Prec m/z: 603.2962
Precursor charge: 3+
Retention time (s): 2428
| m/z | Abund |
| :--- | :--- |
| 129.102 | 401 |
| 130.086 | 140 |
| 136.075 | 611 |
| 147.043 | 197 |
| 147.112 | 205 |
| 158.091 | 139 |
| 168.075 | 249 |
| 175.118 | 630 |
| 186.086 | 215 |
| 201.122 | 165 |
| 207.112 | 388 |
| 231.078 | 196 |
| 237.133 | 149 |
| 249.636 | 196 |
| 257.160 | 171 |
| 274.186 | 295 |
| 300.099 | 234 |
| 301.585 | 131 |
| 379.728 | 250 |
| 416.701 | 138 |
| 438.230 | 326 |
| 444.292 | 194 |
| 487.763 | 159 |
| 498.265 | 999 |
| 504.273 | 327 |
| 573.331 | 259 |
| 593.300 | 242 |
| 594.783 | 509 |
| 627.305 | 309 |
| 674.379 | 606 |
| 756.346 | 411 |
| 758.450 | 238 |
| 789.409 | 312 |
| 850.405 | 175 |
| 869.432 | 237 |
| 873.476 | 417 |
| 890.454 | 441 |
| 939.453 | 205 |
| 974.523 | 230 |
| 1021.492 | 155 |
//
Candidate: HVGLGESSTALEEPPER 90%
Theoretical neutral mass: 1806.8748 Da
Matched intensity: 31%
Backbone bonds with an ion: 7 of 16
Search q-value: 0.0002
Source protein: Putative CRISPR-associated protein Cas8a1/Csx13 (NITMOv2_1505, A0A0K2GAE4)
Stretches of unproven order: H1-V2, G3-E6, S7-A10, P14-E16
Fragment annotation: 498.265 y4; 175.118 y1; 756.346 y6; 627.305 y5; 593.300 b6; 869.432 y7; 939.453 b10; 249.636 y4 2+; 850.405 b9-H2O; 237.133 b2; 158.091 y1-NH3
Likely co-fragmented peptide: QGMTDGLTEVR, charge 2, m/z 603.79; its peaks: 186.086 b2; 274.186 y2; 504.273 y4; 674.379 y6; 789.409 y7; 890.454 y8; 1021.492 y9

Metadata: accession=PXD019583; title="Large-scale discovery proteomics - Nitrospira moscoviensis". The sample derives from Nitrospira moscoviensis. Recorded for this sample: run type: fraction series; strain: M-1; genome: NZ_CP011801.1; material: cells; medium: NOB mineral salts medium with nitrite; setting: membrane bioreactor, steady state; extract: soluble protein fraction, high pH reversed-phase fractionated; fraction: high pH fraction 2. The digest was prepared with trypsin. Source instrument: Q Exactive.